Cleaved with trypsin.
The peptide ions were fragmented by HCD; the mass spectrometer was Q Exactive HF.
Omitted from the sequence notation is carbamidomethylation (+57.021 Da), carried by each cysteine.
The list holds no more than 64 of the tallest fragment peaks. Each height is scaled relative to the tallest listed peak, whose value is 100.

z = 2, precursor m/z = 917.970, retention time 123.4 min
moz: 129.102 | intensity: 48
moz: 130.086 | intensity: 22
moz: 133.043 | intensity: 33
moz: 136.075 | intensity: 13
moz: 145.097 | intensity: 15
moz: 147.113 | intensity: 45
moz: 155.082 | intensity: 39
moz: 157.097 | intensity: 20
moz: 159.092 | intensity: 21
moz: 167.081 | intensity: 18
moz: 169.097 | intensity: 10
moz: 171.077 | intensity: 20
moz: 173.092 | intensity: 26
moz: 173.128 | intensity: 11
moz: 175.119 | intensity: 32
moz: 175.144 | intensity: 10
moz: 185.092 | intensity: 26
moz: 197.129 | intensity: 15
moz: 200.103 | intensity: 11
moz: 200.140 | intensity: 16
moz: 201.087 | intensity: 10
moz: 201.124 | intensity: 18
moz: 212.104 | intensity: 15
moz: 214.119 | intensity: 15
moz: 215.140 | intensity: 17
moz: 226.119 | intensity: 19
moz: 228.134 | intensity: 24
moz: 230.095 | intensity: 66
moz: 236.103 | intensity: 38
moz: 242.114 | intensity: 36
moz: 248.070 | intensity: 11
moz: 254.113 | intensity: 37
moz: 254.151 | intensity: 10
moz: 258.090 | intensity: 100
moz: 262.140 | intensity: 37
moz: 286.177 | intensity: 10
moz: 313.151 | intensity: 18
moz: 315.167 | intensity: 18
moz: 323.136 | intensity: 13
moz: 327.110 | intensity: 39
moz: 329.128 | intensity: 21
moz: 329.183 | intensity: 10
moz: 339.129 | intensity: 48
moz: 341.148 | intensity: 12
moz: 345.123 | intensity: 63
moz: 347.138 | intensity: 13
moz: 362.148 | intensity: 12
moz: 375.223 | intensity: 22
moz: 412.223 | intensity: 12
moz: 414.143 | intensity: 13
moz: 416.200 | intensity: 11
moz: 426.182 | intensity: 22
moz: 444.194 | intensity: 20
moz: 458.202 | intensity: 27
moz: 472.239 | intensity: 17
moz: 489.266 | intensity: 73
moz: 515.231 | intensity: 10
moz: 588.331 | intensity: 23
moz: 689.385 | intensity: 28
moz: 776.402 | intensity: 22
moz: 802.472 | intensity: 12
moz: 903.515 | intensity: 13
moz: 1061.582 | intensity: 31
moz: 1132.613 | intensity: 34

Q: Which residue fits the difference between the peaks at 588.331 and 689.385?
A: The peaks are 101.054 apart, matching threonine (T) with residue mass 101.048.

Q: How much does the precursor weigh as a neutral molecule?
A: 1833.925 Da, the result of (m/z minus 1.00728) times 2.

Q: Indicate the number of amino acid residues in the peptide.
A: Residue count: 18.

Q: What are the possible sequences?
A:
* ATSPCSVAGTTLTVNLDK: 99%

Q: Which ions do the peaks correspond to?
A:
- 129.10: y1-H2O
- 130.09: y1-NH3
- 133.04: imm(C(cam))
- 145.10: a2
- 147.11: y1
- 155.08: b2-H2O
- 173.09: b2
- 228.13: internal-VAG
- 242.11: b3-H2O
- 262.14: y2
- 315.17: internal-TVN
- 327.11: internal-SPC-H2O
- 329.13: internal-CSV-H2O
- 329.18: internal-VAGT
- 345.12: internal-SPC
- 347.14: internal-CSV
- 375.22: y3
- 444.19: internal-PCSV
- 472.24: y4-NH3
- 489.27: y4
- 515.23: internal-PCSVA
- 588.33: y5
- 689.39: y6
- 802.47: y7
- 903.52: y8
- 1061.58: y10
- 1132.61: y11

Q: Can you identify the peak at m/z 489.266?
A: m/z 489.266 represents y4, namely the last 4 residues (NLDK), charge 1+.

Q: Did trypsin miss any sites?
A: There are none.

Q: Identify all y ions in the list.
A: y1, y2, y3, y4, y5, y6, y7, y8, y10 and y11.